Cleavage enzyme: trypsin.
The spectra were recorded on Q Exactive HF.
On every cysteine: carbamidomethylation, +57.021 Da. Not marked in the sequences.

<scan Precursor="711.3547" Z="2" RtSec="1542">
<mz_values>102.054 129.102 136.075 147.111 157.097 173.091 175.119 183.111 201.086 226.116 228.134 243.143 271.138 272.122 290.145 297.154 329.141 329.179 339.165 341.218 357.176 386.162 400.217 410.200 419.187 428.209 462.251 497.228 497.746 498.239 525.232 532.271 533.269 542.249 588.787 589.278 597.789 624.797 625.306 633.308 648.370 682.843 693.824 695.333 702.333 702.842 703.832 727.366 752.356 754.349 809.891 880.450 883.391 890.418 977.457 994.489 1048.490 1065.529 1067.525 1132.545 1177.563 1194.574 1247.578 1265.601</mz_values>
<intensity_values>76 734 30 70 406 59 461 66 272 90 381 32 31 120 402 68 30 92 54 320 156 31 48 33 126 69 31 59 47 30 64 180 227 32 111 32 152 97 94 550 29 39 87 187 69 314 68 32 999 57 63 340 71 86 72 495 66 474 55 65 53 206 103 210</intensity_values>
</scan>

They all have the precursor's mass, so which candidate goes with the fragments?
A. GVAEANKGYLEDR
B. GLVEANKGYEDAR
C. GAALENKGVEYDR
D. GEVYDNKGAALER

A
Matched ions (b and y): 22 for A, 4 for B, 5 for C and 3 for D.

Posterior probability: 99%
Peak identities: y1+ at 175.119 | y2+ at 290.145 | y3+ at 419.187 | y4+ at 532.271 | y5+ at 695.333 | y6+ at 752.356 | y7+ at 880.450 | y8+ at 994.489 | y8++ at 497.746 | y9+ at 1065.529 | y9++ at 533.269 | y10+ at 1194.574 | y10++ at 597.789 | y11+ at 1265.601 | y11++ at 633.308 | y12++ at 682.843 | b2+ at 157.097 | b3+ at 228.134 | b4+ at 357.176 | b5+ at 428.209 | b8+ at 727.366 | b12+ at 1247.578 | y8-NH3+ at 977.457 | y10-H2O++ at 588.787 | y10-NH3++ at 589.278 | y11-NH3++ at 624.797 | b4-H2O+ at 339.165 | b5-H2O+ at 410.200 | b6-NH3+ at 525.232 | a2+ at 129.102 | a4+ at 329.179 | a5+ at 400.217 | prec-NH3++ at 702.842 | int(AE-CO) at 173.091 | int(AE) at 201.086 | int(NK) at 243.143 | int(AEA) at 272.122 | Imm-E at 102.054 | Imm-Y at 136.075